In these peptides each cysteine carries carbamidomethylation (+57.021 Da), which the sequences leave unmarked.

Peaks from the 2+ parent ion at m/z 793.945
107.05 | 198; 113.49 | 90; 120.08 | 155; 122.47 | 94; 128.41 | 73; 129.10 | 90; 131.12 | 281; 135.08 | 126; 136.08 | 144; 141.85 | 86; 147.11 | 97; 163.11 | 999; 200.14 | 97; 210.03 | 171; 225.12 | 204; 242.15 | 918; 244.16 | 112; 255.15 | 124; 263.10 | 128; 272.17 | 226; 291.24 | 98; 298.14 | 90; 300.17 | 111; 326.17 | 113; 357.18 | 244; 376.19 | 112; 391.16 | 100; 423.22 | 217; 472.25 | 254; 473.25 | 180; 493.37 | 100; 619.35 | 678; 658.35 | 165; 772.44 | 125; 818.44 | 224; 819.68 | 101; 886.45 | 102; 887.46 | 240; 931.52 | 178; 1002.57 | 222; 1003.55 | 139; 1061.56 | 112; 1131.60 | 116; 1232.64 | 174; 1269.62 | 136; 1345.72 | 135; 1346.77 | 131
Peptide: LQLTEALAQPVFEK (0.99)
Modifications: none
Formula: C73H119N17O22
Calculated mass: 1585.8716 Da
Cleavages seen: 9 of 13
Measured neutral mass: 1585.875 Da
Stretches of unproven order: L1-Q2, A8-Q9, P10-V11, F12-E13
Peak annotations: 147.11 y1, 423.22 y3, 619.35 y5, 818.44 y7, 931.52 y8, 1002.57 y9, 1131.60 y10, 1232.64 y11, 1345.72 y12, 242.15 b2, 129.10 y1-H2O, 225.12 b2-NH3, 120.08 immonium F

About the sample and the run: The digest was prepared with trypsin. Which instrument and fragmentation? Q Exactive and HCD.